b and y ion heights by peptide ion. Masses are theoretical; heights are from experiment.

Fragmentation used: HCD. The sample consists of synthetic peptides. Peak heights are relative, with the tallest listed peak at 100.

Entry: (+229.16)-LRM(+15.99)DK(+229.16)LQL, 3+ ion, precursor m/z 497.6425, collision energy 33
'845.5294': 18 y5 / '730.5024': 78 y4 / '680.4128': 15 b7++
'616.3835': 12 b6++ / '499.3554': 8 b2 / '381.2125': 100 b4++
'343.2543': 15 b1 / '323.6990': 12 b3++ / '260.1605': 25 y2
'250.1813': 50 b2++ / '132.1019': 38 y1

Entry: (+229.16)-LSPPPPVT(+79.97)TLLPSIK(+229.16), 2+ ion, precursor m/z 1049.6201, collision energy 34
'1425.7955': 5 b11 / '917.5658': 7 b7 / '899.6127': 5 y6
'834.9806': 21 y13++ / '818.4974': 3 b6 / '673.4446': 100 y4
'624.3918': 4 b4 / '527.3391': 13 b3 / '489.3598': 10 y2
'430.2863': 86 b2 / '376.2757': 49 y1 / '343.2543': 41 b1

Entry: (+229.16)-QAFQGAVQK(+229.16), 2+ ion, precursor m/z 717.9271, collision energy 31
'1077.6254': 100 y8 / '1059.5785': 38 b8 / '1006.5883': 73 y7
'931.5199': 64 b7 / '859.5199': 64 y6 / '832.4515': 44 b6
'761.4144': 12 b5 / '731.4613': 99 y5 / '704.3929': 80 b4
'603.4027': 31 y3 / '576.3343': 47 b3 / '504.3343': 63 y2
'429.2659': 58 b2 / '376.2757': 63 y1 / '358.2288': 99 b1

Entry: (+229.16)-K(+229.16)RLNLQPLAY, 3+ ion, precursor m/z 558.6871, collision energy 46
'1308.8516': 2 b7 / '1211.7988': 3 b6 / '1083.7402': 7 b5
'970.6562': 4 b4 / '711.4715': 3 b8++ / '654.9294': 17 b7++
'606.4031': 100 b6++ / '587.4281': 6 b1 / '542.3738': 75 b5++
'485.8317': 76 b4++ / '428.8103': 4 b3++ / '372.2682': 8 b2++
'294.2177': 3 b1++ / '253.1183': 12 y2 / '182.0812': 67 y1

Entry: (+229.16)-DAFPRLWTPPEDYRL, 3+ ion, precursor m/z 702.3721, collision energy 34
'1289.6525': 3 y10 / '1216.6676': 3 b8 / '1176.5684': 2 y9
'990.4891': 4 y8 / '909.4567': 3 b13++ / '889.4414': 16 y7
'880.9596': 8 y14++ / '845.4410': 1 y13++ / '827.9250': 99 b12++
'816.4565': 1 b5 / '771.9068': 2 y12++ / '770.4115': 10 b11++
'705.8902': 1 b10++ / '657.3638': 1 b9++ / '608.8375': 15 b8++
'566.2933': 4 y4 / '563.3027': 17 b3 / '558.3136': 3 b7++
'465.2740': 3 b6++ / '451.2664': 100 y3 / '445.2243': 8 y7++
'416.2343': 7 b2 / '408.7319': 16 b5++ / '396.6980': 1 y6++
'345.1971': 14 b1 / '288.2030': 2 y2 / '132.1019': 2 y1

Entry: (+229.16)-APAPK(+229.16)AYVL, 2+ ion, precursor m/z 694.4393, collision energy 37
'1087.6713': 48 y8 / '994.6450': 1 b6 / '990.6185': 6 y7
'919.5814': 44 y6 / '822.5287': 3 y5 / '628.8920': 32 b8++
'579.3578': 67 b7++ / '544.3393': 8 y8++ / '497.8261': 29 b6++
'469.2972': 23 b3 / '462.3076': 17 b5++ / '460.2943': 4 y6++
'398.2601': 7 b2 / '301.2073': 100 b1 / '231.1703': 6 y2

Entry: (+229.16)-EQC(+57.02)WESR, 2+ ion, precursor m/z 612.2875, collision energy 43
'962.4240': 15 b5 / '865.3621': 17 y6 / '833.3813': 25 b4
'737.3035': 9 y5 / '647.3020': 72 b3 / '577.2729': 10 y4
'487.2714': 47 b2 / '391.1936': 8 y3 / '359.2128': 46 b1
'262.1510': 100 y2 / '175.1190': 76 y1

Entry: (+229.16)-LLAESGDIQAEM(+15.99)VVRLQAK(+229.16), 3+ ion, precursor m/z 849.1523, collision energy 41
'1356.7208': 3 b11 / '1227.6782': 7 b10 / '1156.6411': 10 b9
'1042.6935': 3 y7 / '1028.5825': 16 b8 / '943.6250': 4 y6
'915.4985': 75 b7 / '844.5566': 4 y5 / '815.9792': 3 y12++
'800.4716': 6 b6 / '743.4501': 11 b5 / '688.4555': 22 y4
'656.4180': 40 b4 / '575.3714': 18 y3 / '527.3754': 36 b3
'521.8503': 9 y7++ / '472.3161': 4 y6++ / '456.3383': 56 b2
'447.3128': 25 y2 / '422.7820': 3 y5++ / '376.2757': 34 y1
'343.2543': 100 b1

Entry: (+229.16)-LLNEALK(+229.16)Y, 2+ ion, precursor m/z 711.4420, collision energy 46
'1079.6299': 2 y7 / '966.5458': 4 y6 / '883.5450': 7 b6
'852.5028': 4 y5 / '770.4610': 38 b5 / '723.4603': 11 y4
'699.4238': 73 b4 / '652.4232': 13 y3 / '570.3813': 53 b3
'539.3391': 32 y2 / '456.3383': 41 b2 / '343.2543': 100 b1

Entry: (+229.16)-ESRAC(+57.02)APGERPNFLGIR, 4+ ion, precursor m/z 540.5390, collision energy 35
'936.4728': 14 b15++ / '816.4727': 42 y7 / '779.4014': 15 y14++
'743.8828': 17 y13++ / '719.4199': 11 y6 / '673.3831': 3 b4
'662.3456': 21 b16+++ / '628.3489': 100 y11++ / '624.6510': 61 b15+++
'605.6438': 8 b14+++ / '605.3770': 17 y5 / '602.3459': 3 b3
'600.9811': 43 y16+++ / '594.2875': 29 b9++ / '579.8226': 15 y10++
'567.9492': 7 b13+++ / '551.3118': 1 y9++ / '529.7662': 19 b8++
'518.9263': 6 b12+++ / '486.7905': 10 y8++ / '458.3085': 18 y4
'452.7290': 15 b6++ / '448.5611': 28 b10+++ / '446.2448': 4 b2
'419.2350': 8 y11+++ / '417.2105': 7 b5++ / '408.7400': 7 y7++
'360.2136': 3 y6++ / '359.2128': 18 b1 / '345.2245': 15 y3
'337.1952': 4 b4++ / '301.6766': 10 b3++ / '288.2030': 4 y2
'175.1190': 62 y1